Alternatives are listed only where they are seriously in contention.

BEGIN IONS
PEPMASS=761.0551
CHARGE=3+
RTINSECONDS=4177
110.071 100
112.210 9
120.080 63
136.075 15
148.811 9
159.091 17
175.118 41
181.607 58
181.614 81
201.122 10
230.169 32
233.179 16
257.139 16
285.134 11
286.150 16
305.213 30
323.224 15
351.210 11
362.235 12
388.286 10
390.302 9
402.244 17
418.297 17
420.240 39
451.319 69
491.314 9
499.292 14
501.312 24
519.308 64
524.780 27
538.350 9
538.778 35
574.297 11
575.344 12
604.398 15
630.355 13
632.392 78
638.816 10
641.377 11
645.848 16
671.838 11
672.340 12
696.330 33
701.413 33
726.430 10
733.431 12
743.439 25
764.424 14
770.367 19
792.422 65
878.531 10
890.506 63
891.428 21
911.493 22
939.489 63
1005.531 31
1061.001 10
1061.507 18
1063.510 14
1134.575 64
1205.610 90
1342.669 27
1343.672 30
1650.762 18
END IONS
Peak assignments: 175.118 (y1 +R); 402.244 (y3 +VQ); 501.312 (y4 +V); 630.355 (y5 +E); 743.439 (y6 +L); 890.506 (y7 +F); 1005.531 (y8 +D); 1134.575 (y9 +E); 1205.610 (y10 +A); 1342.669 (y11 +H); 671.838 (y11^2); 420.240 (b1 +(+304.21)-D); 519.308 (b2 +V); 632.392 (b3 +I); 792.422 (b4 +C(+57.02)); 939.489 (b5 +F); 538.778 (b6^2 +H); 574.297 (b7^2 +A); 638.816 (b8^2 +E); 696.330 (b9^2 +D); 286.150 (y2-17); 491.314 (a2); 604.398 (a3); 764.424 (a4); 911.493 (a5); 257.139 (internal FH-28); 285.134 (internal FH); 110.071 (imm. H); 120.080 (imm. F); 305.213 (whole tag); 672.340 (y11^2 isotope); 1343.672 (y11 isotope)
Ranking:
1) (+304.21)-DVIC(+57.02)FHAEDFLEVVQR	99%
Molecular formula: C96[13C]7H158N24[15N]2O30S; Calculated mass: 2280.1533 Da; Bonds covered: 14 of 15; From protein: Lysine-specific demethylase RSBN1L (RSBN1L, Q6PCB5); Location: 607-622; Taxon: Homo sapiens; Order not shown by the fragments: V14-Q15

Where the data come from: This one is from Homo sapiens. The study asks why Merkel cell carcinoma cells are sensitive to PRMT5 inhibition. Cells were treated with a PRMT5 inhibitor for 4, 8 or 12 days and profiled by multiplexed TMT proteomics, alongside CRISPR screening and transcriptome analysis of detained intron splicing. Conditions of this sample: material: Merkel cell carcinoma cells. Enzyme: trypsin. MS2 spectra: HCD, acquired on Orbitrap Eclipse.